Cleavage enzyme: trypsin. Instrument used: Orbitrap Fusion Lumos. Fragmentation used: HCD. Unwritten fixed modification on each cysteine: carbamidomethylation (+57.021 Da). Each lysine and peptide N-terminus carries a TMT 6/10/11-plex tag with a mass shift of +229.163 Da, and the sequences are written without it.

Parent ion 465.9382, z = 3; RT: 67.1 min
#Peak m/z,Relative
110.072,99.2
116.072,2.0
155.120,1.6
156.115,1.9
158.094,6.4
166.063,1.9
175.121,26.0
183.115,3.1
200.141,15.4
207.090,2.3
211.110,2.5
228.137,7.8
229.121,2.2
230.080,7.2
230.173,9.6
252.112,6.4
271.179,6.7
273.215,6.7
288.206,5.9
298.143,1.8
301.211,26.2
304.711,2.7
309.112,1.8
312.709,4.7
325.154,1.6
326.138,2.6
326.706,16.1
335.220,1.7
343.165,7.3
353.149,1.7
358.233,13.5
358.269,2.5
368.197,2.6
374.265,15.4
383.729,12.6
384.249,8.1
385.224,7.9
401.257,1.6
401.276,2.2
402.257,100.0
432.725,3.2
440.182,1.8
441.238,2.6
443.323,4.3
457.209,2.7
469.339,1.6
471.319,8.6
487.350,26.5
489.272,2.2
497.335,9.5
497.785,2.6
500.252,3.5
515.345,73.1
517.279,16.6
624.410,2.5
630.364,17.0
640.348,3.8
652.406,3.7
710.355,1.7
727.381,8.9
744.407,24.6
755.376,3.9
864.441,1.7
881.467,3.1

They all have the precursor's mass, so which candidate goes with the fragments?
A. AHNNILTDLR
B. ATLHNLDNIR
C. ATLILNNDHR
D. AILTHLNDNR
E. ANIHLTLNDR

B; ATLHNLDNIR. Ion matches (b and y): 3 for A, 14 for B, 6 for C, 2 for D and 3 for E.

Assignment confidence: high
Assigned peaks: 110.072 imm(H); 158.094 y1-NH3; 175.121 y1; 200.141 internal NL-CO; 228.137 internal NL; 229.121 internal LD; 230.080 internal DN; 230.173 whole tag; 252.112 internal HN; 271.179 y2-NH3; 273.215 a1; 288.206 y2; 301.211 b1; 326.706 b4++; 343.165 internal NLD; 374.265 a2; 383.729 b5++; 384.249 b2-H2O; 385.224 y3-NH3; 402.257 b2; 432.725 y7-NH3++; 441.238 y7++; 457.209 internal NLDN; 487.350 a3; 489.272 b7-NH3++; 497.335 b3-H2O; 497.785 b7++; 500.252 y4-NH3; 515.345 b3; 517.279 y4; 624.410 a4; 630.364 y5; 652.406 b4; 727.381 y6-NH3; 744.407 y6; 864.441 y7-NH3; 881.467 y7